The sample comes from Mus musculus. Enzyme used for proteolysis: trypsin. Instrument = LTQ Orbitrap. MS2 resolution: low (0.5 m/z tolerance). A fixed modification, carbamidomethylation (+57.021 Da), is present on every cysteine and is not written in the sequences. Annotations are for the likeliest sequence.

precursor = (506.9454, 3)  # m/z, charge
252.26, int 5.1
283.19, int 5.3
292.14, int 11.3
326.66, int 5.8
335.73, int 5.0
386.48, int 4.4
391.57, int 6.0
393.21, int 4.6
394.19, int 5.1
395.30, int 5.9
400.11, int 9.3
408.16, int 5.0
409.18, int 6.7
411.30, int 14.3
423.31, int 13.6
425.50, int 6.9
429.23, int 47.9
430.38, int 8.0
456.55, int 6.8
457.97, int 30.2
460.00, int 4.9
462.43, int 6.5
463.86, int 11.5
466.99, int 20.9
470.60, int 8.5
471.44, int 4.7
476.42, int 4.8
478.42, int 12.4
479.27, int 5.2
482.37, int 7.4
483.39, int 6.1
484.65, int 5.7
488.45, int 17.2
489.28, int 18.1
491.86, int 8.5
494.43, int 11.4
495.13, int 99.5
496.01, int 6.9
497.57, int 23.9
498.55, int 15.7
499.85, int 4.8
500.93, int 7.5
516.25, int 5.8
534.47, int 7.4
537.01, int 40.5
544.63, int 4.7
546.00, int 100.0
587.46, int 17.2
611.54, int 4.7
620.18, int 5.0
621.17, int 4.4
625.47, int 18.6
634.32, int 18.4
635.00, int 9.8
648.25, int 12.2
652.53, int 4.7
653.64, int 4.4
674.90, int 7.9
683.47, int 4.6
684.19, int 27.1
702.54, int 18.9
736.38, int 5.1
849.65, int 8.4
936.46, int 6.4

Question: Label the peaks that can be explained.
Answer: 252.26 = y2, 292.14 = b2, 335.73 = b6^2+, 411.30 = b3-H2O, 423.31 = b11^3+, 425.50 = y7^2+, 429.23 = b3, 430.38 = b3 isotope, 457.97 = b8-H2O^2+, 466.99 = b8^2+, 488.45 = y4, 497.57 = y9^2+, 516.25 = b9^2+, 537.01 = y10-H2O^2+, 546.00 = y10^2+, 587.46 = y5, 625.47 = b11-H2O^2+, 634.32 = b11^2+, 684.19 = b12^2+, 702.54 = y6, 849.65 = y7, 936.46 = y8

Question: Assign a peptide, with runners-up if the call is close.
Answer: ER(+6.02)HPGSFDVVHVK(+6.02)
Probability: 0.99

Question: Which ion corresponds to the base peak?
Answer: Ion y10^2+ is the peak at m/z 546.00: the last 10 residues (PGSFDVVHVK), charge 2+.

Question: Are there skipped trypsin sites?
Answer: Missed cleavages: none.

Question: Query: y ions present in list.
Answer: y2, y4, y5, y6, y7, y8, y9 and y10.